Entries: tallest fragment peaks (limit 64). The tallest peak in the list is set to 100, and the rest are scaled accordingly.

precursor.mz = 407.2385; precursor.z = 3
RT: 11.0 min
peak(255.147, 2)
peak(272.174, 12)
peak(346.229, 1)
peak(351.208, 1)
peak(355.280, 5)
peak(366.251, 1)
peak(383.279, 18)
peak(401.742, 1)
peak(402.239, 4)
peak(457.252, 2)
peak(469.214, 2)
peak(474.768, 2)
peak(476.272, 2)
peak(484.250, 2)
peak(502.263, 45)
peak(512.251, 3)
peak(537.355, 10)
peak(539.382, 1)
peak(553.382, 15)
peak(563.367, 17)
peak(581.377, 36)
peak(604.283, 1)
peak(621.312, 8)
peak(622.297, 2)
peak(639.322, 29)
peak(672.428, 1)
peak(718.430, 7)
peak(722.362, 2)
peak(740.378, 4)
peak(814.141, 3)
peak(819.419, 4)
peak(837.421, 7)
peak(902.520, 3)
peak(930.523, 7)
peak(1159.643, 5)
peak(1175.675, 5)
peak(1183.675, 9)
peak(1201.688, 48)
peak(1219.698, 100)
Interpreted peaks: 1219.698 is p, 502.263 is y_4, 581.377 is b_5, 639.322 is y_5, 383.279 is b_3, 563.367 is b_5-H2O, 553.382 is a_5, 272.174 is y_2, 621.312 is y_5-H2O, 837.421 is y_7, 930.523 is b_8-H2O, 718.430 is b_6, 355.280 is a_3, 819.419 is y_7-H2O, 740.378 is y_6, 474.768 is b_8(2+), 255.147 is y_2-NH3, 484.250 is y_4-H2O, 722.362 is y_6-H2O, 622.297 is y_5-NH3, 366.251 is b_3-NH3, 351.208 is b_6-NH3(2+)
Candidate peptides:
  RILPTHTEPR (confidence 0.99)
Mods: none | Elemental formula: C53H90N18O15 | Matched intensity: 76% | Bonds covered: 5 of 9 | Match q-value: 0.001 | Precursor neutral mass: 1218.694 Da

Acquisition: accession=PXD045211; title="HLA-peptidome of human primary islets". The sample was taken from Homo sapiens. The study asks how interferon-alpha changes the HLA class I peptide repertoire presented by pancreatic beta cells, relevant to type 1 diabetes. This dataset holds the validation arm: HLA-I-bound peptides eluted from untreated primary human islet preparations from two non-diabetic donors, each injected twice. Experimental condition: material: pancreatic islets; clinical group: non-diabetic donor; treatment: none (untreated); extract: HLA class I-bound peptides (W6/32 immunoprecipitation). Enzyme field: none; sample not digested. Tandem mass spectra were obtained on timsTOF SCP.